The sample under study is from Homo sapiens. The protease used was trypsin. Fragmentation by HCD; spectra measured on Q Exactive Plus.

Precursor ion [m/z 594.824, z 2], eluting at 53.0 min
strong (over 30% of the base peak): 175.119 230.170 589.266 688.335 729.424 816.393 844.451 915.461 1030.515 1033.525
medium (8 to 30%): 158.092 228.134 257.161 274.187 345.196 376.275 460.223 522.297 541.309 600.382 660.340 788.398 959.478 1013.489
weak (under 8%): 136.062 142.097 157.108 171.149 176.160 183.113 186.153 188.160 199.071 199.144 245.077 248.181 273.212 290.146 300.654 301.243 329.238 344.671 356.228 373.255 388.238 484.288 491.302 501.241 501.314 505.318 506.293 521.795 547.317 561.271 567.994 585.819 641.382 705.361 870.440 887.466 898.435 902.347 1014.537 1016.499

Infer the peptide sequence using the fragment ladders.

Precursor m/z 594.824, charge 2+, neutral mass 1187.633 Da.

y ladder, starting at 19.018 for water plus a proton, read from the C-terminus:
y1 175.119: +156.101 = R
y2 274.187: +99.068 = V
y3 373.255: +99.068 = V
y4 501.314: +128.059 = Q
y5 600.382: +99.068 = V
y6 729.424: +129.042 = E
y7 844.451: +115.027 = D
Gap from the last y ion to MH+: 344.19 = D with the terminal +229.16

Reading from the N-terminal end, the b series starts at a proton (1.007):
b1 345.196: +344.189 = D with the terminal +229.16
b2 460.223: +115.027 = D
b3 589.266: +129.043 = E
b4 688.335: +99.069 = V
b5 816.393: +128.058 = Q
b6 915.461: +99.068 = V
b7 1014.537: +99.076 = V
Last b ion to whole peptide (MH+, less water): 156.09 = R

The matched peptide is (tmt)-DDEVQVVR, calculated mass 1187.635 Da.

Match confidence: near certain, 99%
Ions assigned:
- 157.108: y1-H2O
- 158.092: y1-NH3
- 171.149: int. VV-CO
- 175.119: y1
- 199.144: int. VV
- 228.134: int. VQ
- 230.170: tag ion
- 245.077: int. DE
- 257.161: y2-NH3
- 274.187: y2
- 345.196: b1
- 356.228: y3-NH3
- 373.255: y3
- 460.223: b2
- 484.288: y4-NH3
- 501.314: y4
- 561.271: a3
- 585.819: parent-H2O(2+)
- 589.266: b3
- 600.382: y5
- 660.340: a4
- 688.335: b4
- 729.424: y6
- 788.398: a5
- 816.393: b5
- 844.451: y7
- 887.466: a6
- 898.435: b6-NH3
- 915.461: b6
- 1014.537: b7